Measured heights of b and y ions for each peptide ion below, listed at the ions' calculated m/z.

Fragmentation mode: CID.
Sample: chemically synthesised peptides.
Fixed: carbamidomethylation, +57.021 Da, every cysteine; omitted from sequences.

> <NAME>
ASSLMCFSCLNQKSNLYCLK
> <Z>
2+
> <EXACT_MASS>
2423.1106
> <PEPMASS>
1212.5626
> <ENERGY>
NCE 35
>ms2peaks
420.23   29 y3
490.23   6 b5
583.29   51 y4
634.33   1 y10++
650.26   6 b6
690.87   4 y11++
696.37   27 y5
764.34   5 b13++
770.88   5 y12++
797.33   10 b7
810.42   31 y6
814.40   9 y13++
864.88   8 b15++
884.36   6 b8
887.93   18 y14++
897.45   100 y7
921.42   16 b16++
967.95   68 y15++
1002.95   7 b17++
1025.54   75 y8
1033.47   34 y16++
1044.39   8 b9
1082.97   16 b18++
1090.01   43 y17++
1133.53   30 y18++
1139.51   39 b19++
1153.60   39 y9
1157.48   29 b10
1177.04   14 y19++
1267.65   91 y10
1271.52   21 b11
1380.73   42 y11
1399.58   29 b12
1527.68   22 b13
1540.76   59 y12
1614.71   22 b14
1627.79   94 y13
1728.75   39 b15
1774.86   40 y14
1841.83   44 b16
1934.89   39 y15
END

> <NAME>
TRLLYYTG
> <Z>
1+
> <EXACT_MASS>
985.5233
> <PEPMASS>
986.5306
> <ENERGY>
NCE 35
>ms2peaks
340.15   4 y3
371.24   11 b3
484.32   18 b4
503.21   7 y4
616.30   2 y5
647.39   58 b5
729.38   7 y6
810.45   100 b6
885.48   51 y7
911.50   87 b7
END

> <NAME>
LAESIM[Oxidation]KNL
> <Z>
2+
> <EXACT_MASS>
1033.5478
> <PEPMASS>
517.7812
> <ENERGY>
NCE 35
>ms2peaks
185.13   16 b2
246.14   5 y2
314.17   11 b3
361.20   4 y6++
374.24   9 y3
395.21   7 b7++
401.20   9 b4
425.72   18 y7++
452.23   100 b8++
461.24   38 y8++
634.36   9 y5
661.32   13 b6
721.39   27 y6
789.42   22 b7
850.43   25 y7
903.46   25 b8
921.47   9 y8
END